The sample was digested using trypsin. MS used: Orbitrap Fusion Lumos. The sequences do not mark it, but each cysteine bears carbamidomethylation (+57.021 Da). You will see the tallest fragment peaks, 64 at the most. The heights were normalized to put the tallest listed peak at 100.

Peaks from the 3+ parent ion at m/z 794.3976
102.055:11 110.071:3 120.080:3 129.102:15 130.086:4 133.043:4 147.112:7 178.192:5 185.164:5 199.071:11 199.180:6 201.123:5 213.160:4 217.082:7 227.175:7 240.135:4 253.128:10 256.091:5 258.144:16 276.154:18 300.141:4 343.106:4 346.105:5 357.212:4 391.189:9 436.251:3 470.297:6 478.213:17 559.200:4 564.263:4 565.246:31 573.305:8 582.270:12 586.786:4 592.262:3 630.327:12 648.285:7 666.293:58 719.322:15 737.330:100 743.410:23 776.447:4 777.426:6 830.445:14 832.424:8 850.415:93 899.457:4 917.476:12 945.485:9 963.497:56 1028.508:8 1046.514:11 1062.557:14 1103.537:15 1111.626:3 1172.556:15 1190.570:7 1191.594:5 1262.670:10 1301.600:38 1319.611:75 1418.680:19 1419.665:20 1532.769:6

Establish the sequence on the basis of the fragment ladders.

The precursor m/z of 794.3976 at charge 3+ translates to a neutral mass of 2380.171 Da.

y ladder from the C-terminus, baseline water + proton = 19.018:
y1 147.112: +128.094 = K
y2 276.154: +129.042 = E
y4 478.213: +202.059 = a gap consistent with A + M, or D + S
y5 565.246: +87.033 = S
y6 666.293: +101.047 = T
y7 737.330: +71.037 = A
y8 850.415: +113.085 = L/I
y9 963.497: +113.082 = L/I
y10 1062.557: +99.060 = V
Subtract the last y ion from the whole peptide (MH+): 1318.62 = unidentified residues

b ions: N-terminus first, starting mass one proton (1.007):
b? 357.212: +356.205 = unidentified residues
b? 470.297: +113.085 = L/I
b? 630.327: +160.030 = C(+57.02)
b? 743.410: +113.083 = L/I
b? 830.445: +87.035 = S
b? 917.476: +87.031 = S
b? 1046.514: +129.038 = E
b? 1103.537: +57.023 = G
b? 1190.570: +87.033 = S
b? 1319.611: +129.041 = E
b? 1418.680: +99.069 = V

So far the sequence reads [356.205]LCLSSEGSEVLLATS[202.059]EK, with masses in place of the unread parts. L stands for leucine or isoleucine, which have the same mass.

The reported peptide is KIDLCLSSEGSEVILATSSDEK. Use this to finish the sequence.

- KID: calculated 356.206, observed 356.205
- SD: calculated 202.059, observed 202.059
The peptide's calculated mass is 2380.168 Da.

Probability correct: 99%
Peak annotations: 102.055 Imm-E; 129.102 y1-18; 130.086 y1-17; 133.043 Imm-C(cam); 147.112 y1; 185.164 VI-28 internal; 199.071 SE-18 internal; 199.180 IL-28 internal; 201.123 LS internal; 213.160 VI internal; 217.082 SE internal; 227.175 IL internal; 258.144 y2-18; 276.154 y2; 357.212 b3; 470.297 b4; 478.213 y4; 565.246 y5; 586.786 b11-18(2+); 630.327 b5; 648.285 y6-18; 666.293 y6; 719.322 y7-18; 737.330 y7; 743.410 b6; 830.445 b7; 850.415 y8; 899.457 b8-18; 917.476 b8; 945.485 y9-18; 963.497 y9; 1028.508 b9-18; 1046.514 b9; 1062.557 y10; 1103.537 b10; 1172.556 b11-18; 1190.570 b11; 1301.600 b12-18; 1319.611 b12; 1418.680 b13